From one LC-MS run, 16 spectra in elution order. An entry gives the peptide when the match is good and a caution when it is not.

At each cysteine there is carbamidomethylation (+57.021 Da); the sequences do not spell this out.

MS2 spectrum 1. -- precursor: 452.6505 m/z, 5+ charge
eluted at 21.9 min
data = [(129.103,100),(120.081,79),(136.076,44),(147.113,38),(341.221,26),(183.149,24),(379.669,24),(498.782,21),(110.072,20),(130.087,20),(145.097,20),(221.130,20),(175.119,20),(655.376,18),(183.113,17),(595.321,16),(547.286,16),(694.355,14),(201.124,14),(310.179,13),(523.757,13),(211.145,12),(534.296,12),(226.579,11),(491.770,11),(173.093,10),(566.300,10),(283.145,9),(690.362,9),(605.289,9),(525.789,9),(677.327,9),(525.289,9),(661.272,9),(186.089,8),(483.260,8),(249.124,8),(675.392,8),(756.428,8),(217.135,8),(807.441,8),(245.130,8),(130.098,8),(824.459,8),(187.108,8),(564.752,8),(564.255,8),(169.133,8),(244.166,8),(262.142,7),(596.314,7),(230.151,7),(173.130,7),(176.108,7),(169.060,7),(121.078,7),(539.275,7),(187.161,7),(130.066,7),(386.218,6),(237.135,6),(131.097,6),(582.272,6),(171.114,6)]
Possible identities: {"KFSKPYVDQVATATKPHVDK": "90%"}
Ion assignments: 110.072 = imm H, 120.081 = imm F, 129.103 = y(1)-H2O, 130.087 = y(1)-NH3, 136.076 = imm Y, 147.113 = y(1), 262.142 = y(2), 483.260 = b(8)++, 498.782 = y(9)++, 525.289 = y(10)-H2O++, 525.789 = y(10)-NH3++, 534.296 = y(10)++, 547.286 = b(9)++, 595.321 = y(5), 807.441 = y(7)-NH3, 824.459 = y(7)

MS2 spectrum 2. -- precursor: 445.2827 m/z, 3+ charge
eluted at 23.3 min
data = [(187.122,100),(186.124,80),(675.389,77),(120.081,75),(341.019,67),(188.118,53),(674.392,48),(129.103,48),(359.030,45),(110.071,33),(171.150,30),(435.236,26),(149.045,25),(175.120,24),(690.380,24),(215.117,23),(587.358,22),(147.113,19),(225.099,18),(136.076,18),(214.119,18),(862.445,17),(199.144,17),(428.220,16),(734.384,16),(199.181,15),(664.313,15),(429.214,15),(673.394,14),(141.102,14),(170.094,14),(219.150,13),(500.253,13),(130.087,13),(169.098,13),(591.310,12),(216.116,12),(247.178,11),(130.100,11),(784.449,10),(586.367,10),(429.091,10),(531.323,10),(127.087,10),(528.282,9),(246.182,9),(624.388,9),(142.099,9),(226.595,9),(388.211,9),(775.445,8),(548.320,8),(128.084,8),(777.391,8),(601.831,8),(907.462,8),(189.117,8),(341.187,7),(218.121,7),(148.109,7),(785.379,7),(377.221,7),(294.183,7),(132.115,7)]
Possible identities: {"KLNQILVQHIK": "50%", "LGLHRKPRVEK selected as M+1": "5%"}
More than one peptide fits the precursor and some of the fragments.
Ion assignments (best match): 110.071 = imm H, 129.103 = y(1)-H2O, 130.087 = y(1)-NH3, 147.113 = y(1), 624.388 = y(5)

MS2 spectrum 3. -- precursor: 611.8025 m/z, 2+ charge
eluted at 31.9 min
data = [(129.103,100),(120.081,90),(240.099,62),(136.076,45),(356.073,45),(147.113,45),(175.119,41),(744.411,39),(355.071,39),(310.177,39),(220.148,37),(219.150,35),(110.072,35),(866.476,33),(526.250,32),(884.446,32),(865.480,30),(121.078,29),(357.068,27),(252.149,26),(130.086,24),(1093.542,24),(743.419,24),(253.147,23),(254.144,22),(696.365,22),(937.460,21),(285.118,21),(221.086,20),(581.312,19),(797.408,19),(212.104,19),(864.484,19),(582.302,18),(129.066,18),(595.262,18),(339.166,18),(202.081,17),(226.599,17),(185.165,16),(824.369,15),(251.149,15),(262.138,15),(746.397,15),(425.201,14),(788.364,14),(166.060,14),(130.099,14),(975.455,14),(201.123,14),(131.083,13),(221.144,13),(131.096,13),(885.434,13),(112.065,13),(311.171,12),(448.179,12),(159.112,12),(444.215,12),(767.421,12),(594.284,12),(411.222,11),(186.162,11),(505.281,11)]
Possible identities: {"[Gln->pyro-Glu]-QQVSTAVTYDK": "99%"}
Ion assignments: 129.103 = y(1)-H2O, 130.086 = y(1)-NH3, 136.076 = imm Y, 147.113 = y(1), 212.104 = a(2), 240.099 = b(2), 262.138 = y(2), 311.171 = a(3), 339.166 = b(3), 425.201 = y(3), 526.250 = y(4), 696.365 = y(6), 797.408 = y(7), 884.446 = y(8), 1093.542 = y(10)-H2O

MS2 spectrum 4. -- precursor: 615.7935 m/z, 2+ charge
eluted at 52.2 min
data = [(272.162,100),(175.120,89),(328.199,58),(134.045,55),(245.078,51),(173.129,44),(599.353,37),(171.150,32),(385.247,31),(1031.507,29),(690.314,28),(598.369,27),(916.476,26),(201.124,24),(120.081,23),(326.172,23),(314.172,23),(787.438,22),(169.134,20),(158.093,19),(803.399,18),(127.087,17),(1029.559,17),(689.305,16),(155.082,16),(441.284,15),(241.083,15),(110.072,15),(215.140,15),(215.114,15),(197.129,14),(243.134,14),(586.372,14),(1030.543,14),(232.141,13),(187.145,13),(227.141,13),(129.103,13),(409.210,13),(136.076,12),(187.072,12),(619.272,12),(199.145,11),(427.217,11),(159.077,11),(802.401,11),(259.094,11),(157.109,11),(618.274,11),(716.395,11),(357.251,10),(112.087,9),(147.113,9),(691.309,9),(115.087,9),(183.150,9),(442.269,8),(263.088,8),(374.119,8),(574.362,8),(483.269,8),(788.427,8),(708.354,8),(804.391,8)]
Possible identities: {"EGLPVETIEED": "90%"}
Ion assignments: 134.045 = y(1), 159.077 = a(2), 187.072 = b(2), 245.078 = y(2)-H2O, 263.088 = y(2), 272.162 = a(3), 374.119 = y(3)-H2O, 708.354 = b(7)-H2O

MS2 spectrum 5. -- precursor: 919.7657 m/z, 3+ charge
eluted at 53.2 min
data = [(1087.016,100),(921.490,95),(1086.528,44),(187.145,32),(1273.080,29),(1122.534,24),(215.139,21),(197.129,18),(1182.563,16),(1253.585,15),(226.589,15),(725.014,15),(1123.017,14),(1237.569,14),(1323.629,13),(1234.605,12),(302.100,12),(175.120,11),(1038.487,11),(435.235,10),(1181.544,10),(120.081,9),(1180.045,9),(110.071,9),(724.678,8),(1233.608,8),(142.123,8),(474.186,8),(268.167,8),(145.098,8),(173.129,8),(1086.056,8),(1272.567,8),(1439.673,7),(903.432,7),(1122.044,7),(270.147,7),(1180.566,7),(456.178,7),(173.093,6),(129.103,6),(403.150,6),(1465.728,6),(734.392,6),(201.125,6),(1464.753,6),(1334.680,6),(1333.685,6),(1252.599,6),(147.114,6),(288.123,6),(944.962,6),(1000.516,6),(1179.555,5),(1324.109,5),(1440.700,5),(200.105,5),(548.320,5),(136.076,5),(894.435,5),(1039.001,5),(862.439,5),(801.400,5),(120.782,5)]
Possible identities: {"ITADDAPGETWHMVFSHQGEIPYR": "90%"}
Ion assignments: 110.071 = imm H, 120.081 = imm F, 136.076 = imm Y, 175.120 = y(1), 187.145 = a(2), 197.129 = b(2)-H2O, 215.139 = b(2), 268.167 = b(3)-H2O, 302.100 = ADD internal, 435.235 = y(3), 548.320 = y(4), 734.392 = y(6), 862.439 = y(7), 1086.528 = y(9), 1233.608 = y(10), 1234.605 = y(10) isotope

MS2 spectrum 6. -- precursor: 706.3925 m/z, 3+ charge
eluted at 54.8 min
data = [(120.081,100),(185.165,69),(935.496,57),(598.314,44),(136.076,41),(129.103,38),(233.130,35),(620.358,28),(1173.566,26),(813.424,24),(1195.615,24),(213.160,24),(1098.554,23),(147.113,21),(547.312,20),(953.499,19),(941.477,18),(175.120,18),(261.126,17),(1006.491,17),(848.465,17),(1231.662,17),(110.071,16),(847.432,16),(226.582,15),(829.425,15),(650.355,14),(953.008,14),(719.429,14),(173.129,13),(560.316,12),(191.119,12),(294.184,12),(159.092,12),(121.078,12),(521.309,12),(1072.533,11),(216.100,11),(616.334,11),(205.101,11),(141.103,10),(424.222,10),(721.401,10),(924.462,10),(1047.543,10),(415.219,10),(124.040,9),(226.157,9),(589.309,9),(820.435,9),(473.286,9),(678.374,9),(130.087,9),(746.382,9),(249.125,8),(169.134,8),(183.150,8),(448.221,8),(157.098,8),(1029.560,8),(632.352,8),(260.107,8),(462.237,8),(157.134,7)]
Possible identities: {"VIFTNTPIPKPQGIYWDK": "90%"}
Ion assignments: 120.081 = imm F, 129.103 = y(1)-H2O, 130.087 = y(1)-NH3, 136.076 = imm Y, 147.113 = y(1), 159.092 = imm W, 185.165 = a(2), 213.160 = b(2), 216.100 = y(3)-NH3++, 448.221 = y(3), 462.237 = QGIY internal, 616.334 = y(10)++, 721.401 = y(12)++, 820.435 = y(14)-NH3++, 953.008 = y(16)++, 1006.491 = y(8), 1231.662 = y(10)

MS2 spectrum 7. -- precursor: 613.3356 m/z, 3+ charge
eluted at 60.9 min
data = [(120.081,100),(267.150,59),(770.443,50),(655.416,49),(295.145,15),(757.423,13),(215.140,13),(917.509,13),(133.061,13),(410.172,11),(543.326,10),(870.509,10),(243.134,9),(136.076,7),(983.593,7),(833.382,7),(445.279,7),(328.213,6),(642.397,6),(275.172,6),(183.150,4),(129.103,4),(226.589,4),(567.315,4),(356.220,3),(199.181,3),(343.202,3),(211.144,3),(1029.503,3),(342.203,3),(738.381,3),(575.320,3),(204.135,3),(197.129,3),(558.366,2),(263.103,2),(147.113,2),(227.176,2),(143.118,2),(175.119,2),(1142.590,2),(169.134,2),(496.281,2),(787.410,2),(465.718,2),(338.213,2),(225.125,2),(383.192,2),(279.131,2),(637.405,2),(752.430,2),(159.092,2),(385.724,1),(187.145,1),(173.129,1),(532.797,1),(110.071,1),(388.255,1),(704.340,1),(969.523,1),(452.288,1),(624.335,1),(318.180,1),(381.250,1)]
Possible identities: {"IPYHYLLSLYGSLGNK": "90%"}
Ion assignments: 110.071 = imm H, 129.103 = y(1)-H2O, 136.076 = imm Y, 147.113 = y(1), 183.150 = a(2), 211.144 = b(2), 318.180 = y(3), 575.320 = y(6), 738.381 = y(7), 787.410 = b(6), 969.523 = b(8)-H2O
Probably co-isolated: EIIIDVPLASR, charge 2, m/z 613.36; its peaks: 175.119 = y(1), 243.134 = b(2), 356.220 = b(3), 543.326 = y(5), 642.397 = y(6), 757.423 = y(7), 870.509 = y(8), 983.593 = y(9)

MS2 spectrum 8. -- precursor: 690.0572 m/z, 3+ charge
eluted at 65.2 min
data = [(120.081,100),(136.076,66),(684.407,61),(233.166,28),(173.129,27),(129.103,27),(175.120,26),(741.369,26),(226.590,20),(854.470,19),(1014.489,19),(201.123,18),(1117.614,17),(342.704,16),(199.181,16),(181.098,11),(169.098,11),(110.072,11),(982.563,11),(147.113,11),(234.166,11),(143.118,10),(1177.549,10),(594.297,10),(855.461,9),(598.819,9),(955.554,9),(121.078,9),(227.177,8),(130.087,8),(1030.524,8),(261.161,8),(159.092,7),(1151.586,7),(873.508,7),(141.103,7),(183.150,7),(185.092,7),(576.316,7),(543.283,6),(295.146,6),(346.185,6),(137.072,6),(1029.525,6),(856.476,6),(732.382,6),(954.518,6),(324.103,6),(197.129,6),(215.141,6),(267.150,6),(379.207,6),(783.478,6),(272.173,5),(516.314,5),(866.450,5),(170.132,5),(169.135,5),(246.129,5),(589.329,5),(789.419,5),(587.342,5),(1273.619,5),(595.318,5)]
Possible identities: {"GDVSALKPTIMTAVPAILDR": "90%"}
Ion assignments: 175.120 = y(1), 342.704 = y(6)++, 516.314 = y(4), 543.283 = b(6), 587.342 = y(5), 598.819 = b(12)-H2O++, 684.407 = y(6), 783.478 = y(7), 955.554 = y(9), 982.563 = b(10)

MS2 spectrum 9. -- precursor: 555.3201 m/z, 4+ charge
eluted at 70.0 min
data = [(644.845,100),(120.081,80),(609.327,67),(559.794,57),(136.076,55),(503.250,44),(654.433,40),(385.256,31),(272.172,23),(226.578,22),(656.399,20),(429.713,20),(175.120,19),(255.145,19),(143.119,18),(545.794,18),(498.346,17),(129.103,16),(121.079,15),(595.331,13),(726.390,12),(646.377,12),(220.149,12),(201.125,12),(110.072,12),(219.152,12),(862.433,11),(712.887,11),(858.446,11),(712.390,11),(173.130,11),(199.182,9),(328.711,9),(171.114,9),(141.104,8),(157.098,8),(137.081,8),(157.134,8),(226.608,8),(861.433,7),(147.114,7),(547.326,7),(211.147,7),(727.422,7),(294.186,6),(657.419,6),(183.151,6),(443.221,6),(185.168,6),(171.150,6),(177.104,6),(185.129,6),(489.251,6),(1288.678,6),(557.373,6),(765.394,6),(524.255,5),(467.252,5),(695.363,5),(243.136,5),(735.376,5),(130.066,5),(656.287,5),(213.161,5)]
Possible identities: {"VVQHEAGHFLVAYLVGILPR": "99%"}
Ion assignments: 110.072 = imm H, 120.081 = imm F, 129.103 = VG-CO internal, 136.076 = imm Y, 137.081 = imm Y isotope, 143.119 = VA-CO internal, 157.098 = VG internal, 171.114 = VA internal, 171.150 = a(2), 175.120 = y(1), 213.161 = LV internal, 255.145 = y(2)-NH3, 272.172 = y(2), 385.256 = y(3), 429.713 = b(8)++, 498.346 = y(4), 503.250 = b(9)++, 559.794 = b(10)++, 609.327 = b(11)++, 644.845 = b(12)++, 654.433 = y(6), 1288.678 = b(12)

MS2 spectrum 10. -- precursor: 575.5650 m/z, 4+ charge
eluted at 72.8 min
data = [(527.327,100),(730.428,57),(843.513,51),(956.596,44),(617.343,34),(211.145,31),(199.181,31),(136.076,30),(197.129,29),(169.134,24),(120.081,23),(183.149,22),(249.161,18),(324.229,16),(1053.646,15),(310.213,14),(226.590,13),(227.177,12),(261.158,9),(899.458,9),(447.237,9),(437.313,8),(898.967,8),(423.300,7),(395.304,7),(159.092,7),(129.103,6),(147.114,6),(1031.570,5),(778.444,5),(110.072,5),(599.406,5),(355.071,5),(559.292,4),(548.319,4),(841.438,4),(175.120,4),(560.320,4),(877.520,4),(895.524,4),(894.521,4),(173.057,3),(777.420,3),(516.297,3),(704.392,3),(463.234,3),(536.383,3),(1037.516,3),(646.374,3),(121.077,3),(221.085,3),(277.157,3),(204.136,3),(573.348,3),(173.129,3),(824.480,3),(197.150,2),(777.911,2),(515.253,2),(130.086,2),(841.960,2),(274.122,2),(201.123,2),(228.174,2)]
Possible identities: {"IIYIDGAFDLFHAGHVEILR": "90%"}
Ion assignments: 110.072 = imm H, 120.081 = imm F, 136.076 = imm Y, 175.120 = y(1), 199.181 = a(2), 227.177 = b(2), 516.297 = y(9)++, 646.374 = y(11)++, 777.420 = y(13)++, 841.438 = y(15)++, 894.521 = y(8), 895.524 = y(8) isotope, 898.967 = y(16)++, 1031.570 = y(9)

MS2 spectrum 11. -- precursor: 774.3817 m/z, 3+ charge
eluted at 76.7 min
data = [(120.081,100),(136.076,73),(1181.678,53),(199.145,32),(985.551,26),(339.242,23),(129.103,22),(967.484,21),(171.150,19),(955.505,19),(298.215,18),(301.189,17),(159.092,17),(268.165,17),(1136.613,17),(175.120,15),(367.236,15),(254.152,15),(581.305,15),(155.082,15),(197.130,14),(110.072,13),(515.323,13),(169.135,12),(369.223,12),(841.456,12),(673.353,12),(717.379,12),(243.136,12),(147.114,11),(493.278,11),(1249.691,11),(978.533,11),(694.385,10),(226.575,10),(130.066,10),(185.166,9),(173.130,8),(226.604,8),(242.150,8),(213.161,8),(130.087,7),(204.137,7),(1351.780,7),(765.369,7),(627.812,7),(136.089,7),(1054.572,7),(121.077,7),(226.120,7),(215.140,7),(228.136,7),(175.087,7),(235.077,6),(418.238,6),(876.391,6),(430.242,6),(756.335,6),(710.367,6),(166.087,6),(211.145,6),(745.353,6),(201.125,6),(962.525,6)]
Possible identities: {"VM[Oxidation]LENASDYEVVNFLYATAR": "90%"}
Ion assignments: 120.081 = imm F, 136.076 = imm Y, 175.120 = y(1), 418.238 = y(4), 581.305 = y(5), 694.385 = y(6), 841.456 = y(7), 876.391 = b(8), 955.505 = y(8), 1054.572 = y(9), 1136.613 = y(10)-NH3
Probably co-isolated: VPGLPVPIENMILR, charge 2, m/z 774.46; its peaks: 197.130 = b(2), 254.152 = b(3), 367.236 = b(4), 985.551 = y(8), 1181.678 = y(10), 1351.780 = y(12)

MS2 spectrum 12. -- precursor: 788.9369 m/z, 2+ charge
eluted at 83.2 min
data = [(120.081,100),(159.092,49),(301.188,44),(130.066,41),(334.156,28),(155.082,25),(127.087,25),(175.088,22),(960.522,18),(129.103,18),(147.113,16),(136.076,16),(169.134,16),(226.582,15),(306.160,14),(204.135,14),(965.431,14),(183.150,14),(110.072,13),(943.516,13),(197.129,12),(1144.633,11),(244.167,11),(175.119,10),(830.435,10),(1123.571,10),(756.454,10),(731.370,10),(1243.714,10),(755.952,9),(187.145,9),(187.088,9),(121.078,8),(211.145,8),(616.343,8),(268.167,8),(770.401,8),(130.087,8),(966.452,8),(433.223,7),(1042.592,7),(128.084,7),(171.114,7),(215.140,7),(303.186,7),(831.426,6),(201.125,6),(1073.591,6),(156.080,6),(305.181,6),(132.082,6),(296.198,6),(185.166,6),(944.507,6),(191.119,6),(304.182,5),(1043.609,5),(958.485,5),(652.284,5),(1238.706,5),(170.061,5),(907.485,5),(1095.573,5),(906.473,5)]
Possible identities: {"FWVALGDGINLFPK": "90%"}
Ion assignments: 120.081 = imm F, 129.103 = y(1)-H2O, 130.087 = y(1)-NH3, 147.113 = y(1), 159.092 = imm W, 244.167 = y(2), 306.160 = a(2), 334.156 = b(2), 433.223 = b(3), 960.522 = y(9), 1073.591 = y(10), 1144.633 = y(11), 1243.714 = y(12)

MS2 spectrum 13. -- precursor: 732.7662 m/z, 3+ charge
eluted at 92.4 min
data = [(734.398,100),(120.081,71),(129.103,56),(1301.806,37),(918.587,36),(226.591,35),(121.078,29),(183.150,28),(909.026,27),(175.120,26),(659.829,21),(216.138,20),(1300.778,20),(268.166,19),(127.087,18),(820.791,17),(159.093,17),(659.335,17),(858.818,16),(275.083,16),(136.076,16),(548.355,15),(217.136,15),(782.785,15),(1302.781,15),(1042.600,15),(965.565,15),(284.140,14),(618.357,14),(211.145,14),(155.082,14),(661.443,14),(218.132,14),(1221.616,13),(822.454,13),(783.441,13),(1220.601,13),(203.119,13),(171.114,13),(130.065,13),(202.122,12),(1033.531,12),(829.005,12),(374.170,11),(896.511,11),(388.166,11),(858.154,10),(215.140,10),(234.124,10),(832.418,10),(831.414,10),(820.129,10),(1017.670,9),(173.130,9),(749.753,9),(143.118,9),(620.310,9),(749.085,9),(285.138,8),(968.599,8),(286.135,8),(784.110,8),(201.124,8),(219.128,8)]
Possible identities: {"IGPLCGGLKPWVSVALFLIR": "90%"}
Ion assignments: 120.081 = imm F, 143.118 = a(2), 159.093 = imm W, 171.114 = b(2), 175.120 = y(1), 268.166 = b(3), 275.083 = CGG internal, 388.166 = LCGG internal, 548.355 = y(4), 661.443 = y(5), 896.511 = b(9), 918.587 = y(8), 1300.778 = y(11)

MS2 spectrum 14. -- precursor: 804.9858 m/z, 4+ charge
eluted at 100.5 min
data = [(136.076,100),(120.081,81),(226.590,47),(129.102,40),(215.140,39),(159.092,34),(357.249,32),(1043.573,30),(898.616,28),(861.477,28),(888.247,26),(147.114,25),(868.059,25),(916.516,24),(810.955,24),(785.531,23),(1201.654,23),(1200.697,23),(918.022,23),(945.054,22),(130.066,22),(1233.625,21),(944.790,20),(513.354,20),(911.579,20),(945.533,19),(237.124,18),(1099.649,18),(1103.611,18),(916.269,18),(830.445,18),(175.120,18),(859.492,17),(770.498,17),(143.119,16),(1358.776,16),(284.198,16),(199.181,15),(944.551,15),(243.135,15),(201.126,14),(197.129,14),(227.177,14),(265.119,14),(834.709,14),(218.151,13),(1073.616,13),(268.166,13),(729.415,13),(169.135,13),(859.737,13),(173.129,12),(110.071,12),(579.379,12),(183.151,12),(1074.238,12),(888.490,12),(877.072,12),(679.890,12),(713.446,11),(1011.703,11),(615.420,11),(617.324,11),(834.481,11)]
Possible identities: {"GLLLKFLILGGGSLLTYVSATSTGEVLPIKR": "90%"}
Ion assignments: 120.081 = imm F, 136.076 = imm Y, 143.119 = a(2), 175.120 = y(1), 284.198 = b(3), 513.354 = y(4), 679.890 = y(13)++, 729.415 = y(14)++, 785.531 = b(7), 810.955 = y(15)++, 861.477 = y(16)++, 898.616 = b(8), 911.579 = y(8), 918.022 = y(17)++, 1011.703 = b(9), 1099.649 = y(10), 1103.611 = y(22)++, 1200.697 = y(11), 1358.776 = y(13)

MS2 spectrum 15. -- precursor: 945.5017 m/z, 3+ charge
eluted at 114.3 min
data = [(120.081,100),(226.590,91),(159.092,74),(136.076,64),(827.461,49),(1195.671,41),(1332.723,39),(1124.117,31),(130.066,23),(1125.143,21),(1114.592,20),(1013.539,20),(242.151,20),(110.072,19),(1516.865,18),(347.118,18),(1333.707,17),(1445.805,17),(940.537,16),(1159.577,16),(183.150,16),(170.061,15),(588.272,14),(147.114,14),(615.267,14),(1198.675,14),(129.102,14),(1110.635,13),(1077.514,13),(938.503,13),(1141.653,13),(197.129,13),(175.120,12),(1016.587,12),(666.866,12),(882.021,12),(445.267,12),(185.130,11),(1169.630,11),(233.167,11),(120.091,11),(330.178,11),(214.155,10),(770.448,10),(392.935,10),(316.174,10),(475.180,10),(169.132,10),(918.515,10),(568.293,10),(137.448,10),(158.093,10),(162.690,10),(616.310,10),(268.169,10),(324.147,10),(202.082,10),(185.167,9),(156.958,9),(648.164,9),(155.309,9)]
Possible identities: {"WCQLGGLWAFVALHGAFALIGFMLR": "90%"}
Ion assignments: 110.072 = imm H, 120.081 = imm F, 158.093 = y(1)-NH3, 159.092 = imm W, 175.120 = y(1), 347.118 = b(2), 475.180 = b(3), 666.866 = y(12)++, 1124.117 = y(21)++, 1195.671 = y(11), 1332.723 = y(12), 1445.805 = y(13), 1516.865 = y(14)

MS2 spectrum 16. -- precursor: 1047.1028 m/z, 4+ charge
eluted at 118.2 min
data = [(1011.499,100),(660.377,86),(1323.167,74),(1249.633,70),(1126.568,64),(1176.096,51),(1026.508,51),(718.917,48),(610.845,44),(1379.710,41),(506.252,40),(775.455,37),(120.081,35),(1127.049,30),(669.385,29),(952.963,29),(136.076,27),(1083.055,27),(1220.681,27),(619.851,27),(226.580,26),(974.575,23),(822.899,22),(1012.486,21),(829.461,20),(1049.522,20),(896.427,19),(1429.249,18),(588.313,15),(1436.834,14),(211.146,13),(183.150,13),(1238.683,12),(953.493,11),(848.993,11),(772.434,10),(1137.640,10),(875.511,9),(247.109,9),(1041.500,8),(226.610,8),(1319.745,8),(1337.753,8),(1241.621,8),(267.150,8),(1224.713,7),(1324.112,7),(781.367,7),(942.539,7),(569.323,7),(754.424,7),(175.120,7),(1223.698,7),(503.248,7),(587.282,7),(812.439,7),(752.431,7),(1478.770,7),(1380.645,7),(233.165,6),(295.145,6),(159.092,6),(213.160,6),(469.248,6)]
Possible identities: {"GILAQLNLETGIPIYEAEPLLLFFILFTLLGAIGALGDR": "60%"}
Ion assignments: 120.081 = imm F, 136.076 = imm Y, 175.120 = y(1), 588.313 = y(6), 754.424 = y(8)-H2O, 772.434 = y(8), 812.439 = y(9)-NH3, 829.461 = y(9), 942.539 = y(10), 1223.698 = b(12)

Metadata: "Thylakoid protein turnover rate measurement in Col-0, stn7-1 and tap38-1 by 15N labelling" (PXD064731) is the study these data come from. The sample analysed here came from Arabidopsis thaliana. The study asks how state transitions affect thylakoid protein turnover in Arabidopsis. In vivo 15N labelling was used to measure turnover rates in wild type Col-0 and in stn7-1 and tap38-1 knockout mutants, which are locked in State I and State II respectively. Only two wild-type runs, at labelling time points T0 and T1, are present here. The sample: strain: Col-0; genotype: wild type; treatment: 15N metabolic labelling. Cleaved with trypsin. Acquisition details: instrument Orbitrap Exploris 240, fragmentation HCD.